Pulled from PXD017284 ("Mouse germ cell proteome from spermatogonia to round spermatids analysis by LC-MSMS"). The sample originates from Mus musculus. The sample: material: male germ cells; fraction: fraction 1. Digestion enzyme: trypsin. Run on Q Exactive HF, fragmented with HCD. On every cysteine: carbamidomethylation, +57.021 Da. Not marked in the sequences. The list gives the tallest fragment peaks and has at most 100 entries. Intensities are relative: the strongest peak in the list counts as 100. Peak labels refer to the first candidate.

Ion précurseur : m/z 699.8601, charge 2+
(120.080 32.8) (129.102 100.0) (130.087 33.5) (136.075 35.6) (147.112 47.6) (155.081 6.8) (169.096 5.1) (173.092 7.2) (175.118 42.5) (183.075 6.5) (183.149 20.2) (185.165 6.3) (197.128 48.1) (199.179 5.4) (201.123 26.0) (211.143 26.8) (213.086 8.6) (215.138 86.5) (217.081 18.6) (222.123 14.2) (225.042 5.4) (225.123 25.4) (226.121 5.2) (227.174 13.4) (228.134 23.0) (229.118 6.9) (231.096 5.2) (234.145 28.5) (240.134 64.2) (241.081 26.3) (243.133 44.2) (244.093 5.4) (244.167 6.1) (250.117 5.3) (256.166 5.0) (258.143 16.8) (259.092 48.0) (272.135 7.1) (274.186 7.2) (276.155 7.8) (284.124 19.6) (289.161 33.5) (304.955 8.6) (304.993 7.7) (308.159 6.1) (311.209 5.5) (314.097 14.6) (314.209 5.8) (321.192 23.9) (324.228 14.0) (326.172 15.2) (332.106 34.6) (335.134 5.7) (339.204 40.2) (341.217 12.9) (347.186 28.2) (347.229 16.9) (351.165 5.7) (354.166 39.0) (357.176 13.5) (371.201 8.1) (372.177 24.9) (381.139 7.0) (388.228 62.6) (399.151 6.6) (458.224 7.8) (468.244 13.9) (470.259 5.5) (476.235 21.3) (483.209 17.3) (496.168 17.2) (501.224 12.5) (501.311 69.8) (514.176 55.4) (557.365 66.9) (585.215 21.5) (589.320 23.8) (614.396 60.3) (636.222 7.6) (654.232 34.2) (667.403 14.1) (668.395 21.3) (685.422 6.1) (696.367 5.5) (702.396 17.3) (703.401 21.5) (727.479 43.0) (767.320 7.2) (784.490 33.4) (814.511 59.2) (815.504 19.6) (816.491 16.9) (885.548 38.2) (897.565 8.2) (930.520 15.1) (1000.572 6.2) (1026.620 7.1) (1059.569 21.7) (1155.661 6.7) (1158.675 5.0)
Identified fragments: a2+ at 155.081; y1+ at 175.118; b2+ at 183.075; y2-NH3+ at 272.135; b3+ at 284.124; y2+ at 289.161; internal-TDD-H2O at 314.097; internal-SLL at 314.209; internal-TDD at 332.106; y3-NH3+ at 371.201; b4-H2O+ at 381.139; y3+ at 388.228; b4+ at 399.151; b5-H2O+ at 496.168; y4+ at 501.311; b5+ at 514.176; b6+ at 585.215; y5+ at 614.396; b7-H2O+ at 654.232; y6+ at 727.479; b8-H2O+ at 767.320; y7+ at 814.511; y8+ at 885.548; y9+ at 1000.572
Potential peptides:
#1 [-17.0265]-QATDDASLLIVNR 0.99
Mods: cyclisation to pyroglutamate on the N-terminus | Organism: Mus musculus | Stretches of unproven order: Q1-A2